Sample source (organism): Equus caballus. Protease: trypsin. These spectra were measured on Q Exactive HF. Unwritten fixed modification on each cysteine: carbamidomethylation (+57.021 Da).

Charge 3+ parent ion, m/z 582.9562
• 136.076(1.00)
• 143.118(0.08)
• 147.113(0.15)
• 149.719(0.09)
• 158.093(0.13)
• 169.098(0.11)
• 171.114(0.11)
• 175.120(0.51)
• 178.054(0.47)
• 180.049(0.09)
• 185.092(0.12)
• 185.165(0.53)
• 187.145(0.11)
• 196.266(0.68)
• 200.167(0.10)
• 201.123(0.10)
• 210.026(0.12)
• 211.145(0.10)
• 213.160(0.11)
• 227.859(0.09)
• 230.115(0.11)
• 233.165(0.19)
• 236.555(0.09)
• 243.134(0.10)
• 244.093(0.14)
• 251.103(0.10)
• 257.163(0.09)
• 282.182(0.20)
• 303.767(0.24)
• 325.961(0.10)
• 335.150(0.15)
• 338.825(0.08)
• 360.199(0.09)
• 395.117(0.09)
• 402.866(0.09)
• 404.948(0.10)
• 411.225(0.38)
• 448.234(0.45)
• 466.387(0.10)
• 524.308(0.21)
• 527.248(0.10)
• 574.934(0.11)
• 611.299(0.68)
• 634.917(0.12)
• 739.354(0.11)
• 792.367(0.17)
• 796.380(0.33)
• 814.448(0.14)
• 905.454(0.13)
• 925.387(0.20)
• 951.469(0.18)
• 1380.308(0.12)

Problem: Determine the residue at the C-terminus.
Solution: Arginine, written R.

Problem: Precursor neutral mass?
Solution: 1745.847 Da, where the mass equals 3 times (m/z − 1.00728).

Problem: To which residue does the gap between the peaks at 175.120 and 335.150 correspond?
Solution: The match is cysteine (C) with carbamidomethylation: gap 160.030, residue mass 160.031.

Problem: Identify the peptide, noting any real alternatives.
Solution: LPAIEPSDQGQYLCR
Estimated confidence: near certain, 99%

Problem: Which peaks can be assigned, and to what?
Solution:
  175.120 y1
  335.150 y2
  448.234 y3
  611.299 y4
  739.354 y5
  796.380 y6
  211.145 b2
  282.182 b3
  524.308 b5
  158.093 y1-NH3
  411.225 internal PAIE
  136.076 Y immonium

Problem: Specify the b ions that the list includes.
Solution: b2, b3 and b5.

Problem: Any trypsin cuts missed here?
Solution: No, none.

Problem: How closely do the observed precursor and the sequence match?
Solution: By calculation the m/z is 582.9542, which means an error of +3.5 ppm.